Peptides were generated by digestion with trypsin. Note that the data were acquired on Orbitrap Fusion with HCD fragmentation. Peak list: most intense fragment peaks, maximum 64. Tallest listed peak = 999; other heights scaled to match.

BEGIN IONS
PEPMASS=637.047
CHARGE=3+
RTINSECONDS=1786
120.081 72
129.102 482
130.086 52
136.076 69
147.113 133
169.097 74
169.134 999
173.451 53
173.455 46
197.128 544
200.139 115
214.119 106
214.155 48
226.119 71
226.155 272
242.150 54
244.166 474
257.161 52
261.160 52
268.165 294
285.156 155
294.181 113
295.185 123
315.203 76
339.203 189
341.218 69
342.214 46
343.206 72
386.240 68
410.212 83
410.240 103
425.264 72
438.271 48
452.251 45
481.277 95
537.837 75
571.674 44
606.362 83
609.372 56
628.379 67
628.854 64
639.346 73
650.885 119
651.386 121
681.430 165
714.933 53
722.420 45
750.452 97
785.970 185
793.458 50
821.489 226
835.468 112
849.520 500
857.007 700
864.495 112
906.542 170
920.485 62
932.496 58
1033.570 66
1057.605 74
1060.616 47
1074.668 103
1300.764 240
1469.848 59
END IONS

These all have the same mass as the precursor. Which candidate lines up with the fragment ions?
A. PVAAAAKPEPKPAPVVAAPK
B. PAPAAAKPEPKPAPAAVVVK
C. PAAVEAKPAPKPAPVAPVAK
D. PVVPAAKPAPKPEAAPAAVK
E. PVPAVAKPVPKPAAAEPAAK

Choice A, PVAAAAKPEPKPAPVVAAPK.

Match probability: 99%
Peak identities: 129.102 y1-H2O | 130.086 y1-NH3 | 147.113 y1 | 169.097 internal-PA | 169.134 a2 | 197.128 b2 | 200.139 internal-AK | 214.119 internal-AAA | 226.155 y2-H2O | 242.150 internal-VAA | 244.166 y2 | 268.165 b3 | 285.156 internal-AAAA | 315.203 y3 | 339.203 b4 | 341.218 y7++ | 342.214 internal-AAAK | 386.240 y4 | 410.240 b5 | 425.264 y9++ | 438.271 internal-PVVAA | 452.251 internal-KPEP | 481.277 b6 | 537.837 y11++ | 571.674 y18+++ | 609.372 b7 | 650.885 y13++ | 651.386 y13++ isotope | 681.430 y7 | 714.933 y14++ | 750.452 y15++ | 785.970 y16++ | 821.489 y17++ | 835.468 b9 | 849.520 y9 | 857.007 y18++ | 906.542 y19++ | 1060.616 b11 | 1074.668 y11 | 1300.764 y13